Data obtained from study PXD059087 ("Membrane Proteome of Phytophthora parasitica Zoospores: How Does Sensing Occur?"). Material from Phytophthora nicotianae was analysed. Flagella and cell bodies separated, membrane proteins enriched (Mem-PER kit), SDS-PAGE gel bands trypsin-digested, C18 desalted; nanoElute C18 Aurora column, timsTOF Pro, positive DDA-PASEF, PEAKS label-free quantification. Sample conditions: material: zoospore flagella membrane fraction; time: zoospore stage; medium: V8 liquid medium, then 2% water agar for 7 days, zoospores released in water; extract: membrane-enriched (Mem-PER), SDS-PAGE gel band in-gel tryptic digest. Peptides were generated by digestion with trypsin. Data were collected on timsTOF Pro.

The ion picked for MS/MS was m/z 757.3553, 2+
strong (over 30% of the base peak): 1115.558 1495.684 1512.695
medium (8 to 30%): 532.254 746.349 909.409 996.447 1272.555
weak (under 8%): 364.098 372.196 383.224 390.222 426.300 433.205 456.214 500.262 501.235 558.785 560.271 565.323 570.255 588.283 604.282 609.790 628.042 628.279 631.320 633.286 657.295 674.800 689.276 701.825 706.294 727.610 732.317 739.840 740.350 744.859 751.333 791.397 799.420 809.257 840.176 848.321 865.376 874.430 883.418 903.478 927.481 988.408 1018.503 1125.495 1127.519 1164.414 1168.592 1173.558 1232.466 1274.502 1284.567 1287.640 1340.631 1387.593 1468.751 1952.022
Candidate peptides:
1) QLFESYDVDGQGR - secure
Modifications: none | Chemical formula: C65H96N18O24 | Calculated mass: 1512.6845 Da | Precursor error: +7.6 ppm | Intensity explained: 26% | Bond coverage: 7 of 12 | Observed mass: 1512.696 Da | Order taken from the database: Q1-L2, D9-R13
Matched peaks:
  372.20 b3-NH3
  500.26 b4-H2O
  501.24 b4-NH3
  532.25 y5
  588.28 b5-NH3
  628.28 y11-NH3++
  631.32 y6
  746.35 y7
  751.33 b6-NH3
  865.38 b7-H2O
  909.41 y8
  996.45 y9
  1125.50 y10
  1272.56 y11